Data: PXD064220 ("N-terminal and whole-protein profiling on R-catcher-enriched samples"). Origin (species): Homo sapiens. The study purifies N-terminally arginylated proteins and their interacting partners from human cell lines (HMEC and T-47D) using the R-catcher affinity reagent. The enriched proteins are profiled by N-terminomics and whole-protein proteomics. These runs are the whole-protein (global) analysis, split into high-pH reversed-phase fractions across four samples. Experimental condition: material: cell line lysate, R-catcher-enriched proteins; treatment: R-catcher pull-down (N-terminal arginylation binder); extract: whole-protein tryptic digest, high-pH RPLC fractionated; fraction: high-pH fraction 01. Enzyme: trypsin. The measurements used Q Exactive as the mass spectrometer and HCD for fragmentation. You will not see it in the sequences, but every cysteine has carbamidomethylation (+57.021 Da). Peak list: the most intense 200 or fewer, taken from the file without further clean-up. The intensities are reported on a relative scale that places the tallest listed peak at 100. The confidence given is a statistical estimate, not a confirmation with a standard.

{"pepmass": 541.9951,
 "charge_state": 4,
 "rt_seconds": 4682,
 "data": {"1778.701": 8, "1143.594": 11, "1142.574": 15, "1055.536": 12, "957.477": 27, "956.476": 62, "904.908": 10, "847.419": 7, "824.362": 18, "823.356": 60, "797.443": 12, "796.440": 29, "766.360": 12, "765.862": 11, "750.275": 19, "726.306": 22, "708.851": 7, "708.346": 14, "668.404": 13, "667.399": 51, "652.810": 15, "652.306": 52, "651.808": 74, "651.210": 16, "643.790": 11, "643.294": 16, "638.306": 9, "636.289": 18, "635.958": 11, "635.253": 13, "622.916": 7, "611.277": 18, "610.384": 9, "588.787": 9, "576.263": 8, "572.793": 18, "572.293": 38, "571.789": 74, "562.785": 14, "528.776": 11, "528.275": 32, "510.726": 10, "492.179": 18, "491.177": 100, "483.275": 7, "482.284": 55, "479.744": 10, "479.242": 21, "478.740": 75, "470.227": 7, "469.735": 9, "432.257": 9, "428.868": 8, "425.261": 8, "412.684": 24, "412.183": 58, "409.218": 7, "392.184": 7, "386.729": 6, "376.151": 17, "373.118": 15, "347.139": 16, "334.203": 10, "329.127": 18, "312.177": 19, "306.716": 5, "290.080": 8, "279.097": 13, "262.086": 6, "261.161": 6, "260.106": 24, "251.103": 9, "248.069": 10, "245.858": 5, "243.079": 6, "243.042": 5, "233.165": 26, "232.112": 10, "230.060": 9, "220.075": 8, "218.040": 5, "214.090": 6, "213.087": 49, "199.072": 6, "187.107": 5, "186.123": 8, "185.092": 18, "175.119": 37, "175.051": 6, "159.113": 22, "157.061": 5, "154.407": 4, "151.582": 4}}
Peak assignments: 175.119 [y1 +R] | 312.177 [y2 +H] | 425.261 [y3 +L] | 482.284 [y4 +G] | 610.384 [y5 +K] | 667.399 [y6 +G] | 334.203 [y6(2+)] | 796.440 [y7 +E] | 956.476 [y8 +C] | 478.740 [y8(2+)] | 1055.536 [y9 +V] | 528.275 [y9(2+)] | 1142.574 [y10 +S] | 571.789 [y10(2+)] | 651.808 [y11(2+) +C] | 708.346 [y12(2+) +L] | 765.862 [y13(2+) +D] | 904.908 [y15(2+) +DY] | 635.958 [y16(3+) +P] | 260.106 [b2 +VC] | 635.253 [b5 +PDY] | 750.275 [b6 +D] | 469.735 [y8-H2O(2+)] | 470.227 [y8-NH3(2+)] | 562.785 [y10-H2O(2+)] | 643.294 [y11-NH3(2+)] | 232.112 [a2] | 159.113 [internal SV-CO] | 185.092 [internal PD-CO] | 186.123 [internal GK] | 187.107 [internal SV] | 213.087 [internal PD] | 220.075 [internal CS-CO] | 230.060 [internal CS-H2O] | 248.069 [internal CS] | 251.103 [internal DY-CO] | 262.086 [internal CE-CO] | 279.097 [internal DY] | 290.080 [internal CE] | 329.127 [internal CSV-H2O] | 347.139 [internal CSV] | 373.118 [internal CPD] | 376.151 [internal PDY] | 392.184 [internal YDL] | 491.177 [internal PDYD] | 214.090 [internal PD M+1] | 479.242 [y8(2+) M+1] | 479.744 [y8(2+) M+2] | 492.179 [internal PDYD M+1] | 528.776 [y9(2+) M+1] | 572.293 [y10(2+) M+1] | 572.793 [y10(2+) M+2] | 636.289 [y16(3+) M+1] | 643.790 [y11-NH3(2+) M+1] | 652.306 [y11(2+) M+1] | 652.810 [y11(2+) M+2] | 668.404 [y6 M+1] | 708.851 [y12(2+) M+1] | 766.360 [y13(2+) M+1] | 797.443 [y7 M+1] | 957.477 [y8 M+1]
Candidate sequences:
1. VCPDYDLCSVCEGKGLHR (almost certain, 99%)
PTMs: only the fixed ones; Chemical formula: C89H141N27O30S3; Precursor mass error: +0.6 ppm; Share of listed intensity explained: 77%; Backbone bonds with an ion: 15 of 17; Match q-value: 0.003; From protein: Sequestosome-1 (SQSTM1, Q13501); Precursor neutral mass: 2163.951 Da; Peptide ends: one end was not made by the enzyme; Stretches of unproven order: V1-C2, D4-Y5